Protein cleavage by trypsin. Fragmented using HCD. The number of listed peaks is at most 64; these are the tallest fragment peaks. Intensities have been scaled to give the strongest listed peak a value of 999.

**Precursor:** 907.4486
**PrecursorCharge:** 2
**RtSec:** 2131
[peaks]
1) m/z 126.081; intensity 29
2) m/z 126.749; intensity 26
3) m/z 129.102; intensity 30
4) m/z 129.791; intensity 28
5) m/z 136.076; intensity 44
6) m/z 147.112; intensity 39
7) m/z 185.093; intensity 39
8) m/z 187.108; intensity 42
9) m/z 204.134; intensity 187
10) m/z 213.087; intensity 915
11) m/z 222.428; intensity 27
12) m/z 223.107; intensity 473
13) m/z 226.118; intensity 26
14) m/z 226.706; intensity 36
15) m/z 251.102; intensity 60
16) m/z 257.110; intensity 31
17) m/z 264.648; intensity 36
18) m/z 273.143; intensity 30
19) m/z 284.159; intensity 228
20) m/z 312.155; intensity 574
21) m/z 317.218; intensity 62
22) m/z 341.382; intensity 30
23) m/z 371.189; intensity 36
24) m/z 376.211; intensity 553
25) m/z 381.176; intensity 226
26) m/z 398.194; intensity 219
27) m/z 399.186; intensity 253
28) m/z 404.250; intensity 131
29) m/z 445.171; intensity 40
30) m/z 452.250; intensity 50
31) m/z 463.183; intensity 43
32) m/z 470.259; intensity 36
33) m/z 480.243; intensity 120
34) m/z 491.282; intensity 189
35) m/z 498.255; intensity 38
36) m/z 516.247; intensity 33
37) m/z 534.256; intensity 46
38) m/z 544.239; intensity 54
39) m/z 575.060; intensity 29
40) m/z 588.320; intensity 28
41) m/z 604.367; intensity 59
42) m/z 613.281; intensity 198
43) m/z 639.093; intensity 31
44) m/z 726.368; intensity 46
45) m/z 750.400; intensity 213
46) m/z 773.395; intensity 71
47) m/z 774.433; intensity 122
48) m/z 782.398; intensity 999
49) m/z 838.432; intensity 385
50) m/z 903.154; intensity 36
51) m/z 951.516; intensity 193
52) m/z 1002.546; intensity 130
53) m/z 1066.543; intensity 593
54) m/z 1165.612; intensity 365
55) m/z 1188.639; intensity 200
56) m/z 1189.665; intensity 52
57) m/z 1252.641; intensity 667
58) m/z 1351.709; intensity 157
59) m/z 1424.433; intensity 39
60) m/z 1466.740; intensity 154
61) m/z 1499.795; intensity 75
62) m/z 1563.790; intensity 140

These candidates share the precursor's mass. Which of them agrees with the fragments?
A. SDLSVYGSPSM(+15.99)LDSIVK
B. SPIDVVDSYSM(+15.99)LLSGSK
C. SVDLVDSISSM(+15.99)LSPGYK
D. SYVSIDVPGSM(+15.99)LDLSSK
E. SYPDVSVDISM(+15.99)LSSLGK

E, which is SYPDVSVDISM(+15.99)LSSLGK. Per candidate, the matched b and y ions number 1 for A, 6 for B, 2 for C, 4 for D and 17 for E.

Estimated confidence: 99%
Fragment matches:
129.102 y1-H2O+
136.076 imm. Y
147.112 y1+
185.093 internal PD-CO
187.108 y2-NH3+
204.134 y2+
213.087 internal PD
223.107 a2+
251.102 b2+
312.155 internal PDV
317.218 y3+
399.186 internal PDVS
404.250 y4+
445.171 b4-H2O+
463.183 b4+
491.282 y5+
498.255 internal PDVSV
544.239 b5-H2O+
604.367 y6+
613.281 internal PDVSVD
750.400 y15-CH4SO++
773.395 y15-H2O++
774.433 y8-CH4SO+
782.398 y15++
838.432 y8+
951.516 y9+
1002.546 y10-CH4SO+
1066.543 y10+
1165.612 y11+
1188.639 y12-CH4SO+
1252.641 y12+
1351.709 y13+
1466.740 y14+
1499.795 y15-CH4SO+
1563.790 y15+